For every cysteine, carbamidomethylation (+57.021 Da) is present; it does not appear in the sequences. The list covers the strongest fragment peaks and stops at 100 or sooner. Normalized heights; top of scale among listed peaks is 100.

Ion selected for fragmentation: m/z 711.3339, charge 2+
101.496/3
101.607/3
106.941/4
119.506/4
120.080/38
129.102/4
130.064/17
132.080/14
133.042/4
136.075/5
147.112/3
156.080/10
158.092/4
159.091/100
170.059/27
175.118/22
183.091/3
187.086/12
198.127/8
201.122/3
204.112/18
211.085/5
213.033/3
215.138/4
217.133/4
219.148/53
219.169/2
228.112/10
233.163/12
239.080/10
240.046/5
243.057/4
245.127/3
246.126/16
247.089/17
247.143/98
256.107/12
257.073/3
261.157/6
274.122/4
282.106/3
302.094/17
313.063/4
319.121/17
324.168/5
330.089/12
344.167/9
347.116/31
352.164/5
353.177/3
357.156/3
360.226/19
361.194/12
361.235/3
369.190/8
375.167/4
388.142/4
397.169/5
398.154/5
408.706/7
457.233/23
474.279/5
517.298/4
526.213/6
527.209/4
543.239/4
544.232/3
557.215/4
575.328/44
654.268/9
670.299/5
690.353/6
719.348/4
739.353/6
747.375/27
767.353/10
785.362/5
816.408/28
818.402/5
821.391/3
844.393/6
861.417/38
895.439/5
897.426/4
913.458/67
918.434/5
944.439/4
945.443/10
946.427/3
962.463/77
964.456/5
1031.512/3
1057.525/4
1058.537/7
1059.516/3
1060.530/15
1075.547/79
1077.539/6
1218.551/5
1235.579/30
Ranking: {"WCLTNGDTLWR": "99%"}
Modified residues: only the fixed ones; Formula: C63H92N18O18S; Monoisotopic mass: 1420.6558 Da; Precursor error: -1.8 ppm; Matched intensity: 42%; Protein match: Polymeric immunoglobulin receptor (PIGR, P01833); Protein positions: 440-450; Organism: Homo sapiens; Termini: one end was not made by the enzyme; Order not shown by the fragments: none
Identified fragments: {"175.118": "y1 +R", "361.194": "y2 +W", "474.279": "y3 +L", "575.328": "y4 +T", "690.353": "y5 +D", "747.375": "y6 +G", "861.417": "y7 +N", "962.463": "y8 +T", "1075.547": "y9 +L", "1235.579": "y10 +C", "347.116": "b2 +WC", "158.092": "y1-NH3", "344.167": "y2-NH3", "844.393": "y7-NH3", "945.443": "y8-NH3", "1218.551": "y10-NH3", "543.239": "b4-H2O", "319.121": "a2", "215.138": "internal LT", "246.126": "internal CL-CO", "274.122": "internal CL", "357.156": "internal CLT-H2O", "375.167": "internal CLT", "388.142": "internal TNGD", "133.042": "C(cam) immonium", "159.091": "W immonium"}

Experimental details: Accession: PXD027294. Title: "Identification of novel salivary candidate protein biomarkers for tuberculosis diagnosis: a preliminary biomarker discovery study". The sample was sourced from Homo sapiens. The sample: material: saliva. The protease used was trypsin. Setup: Q Exactive, HCD.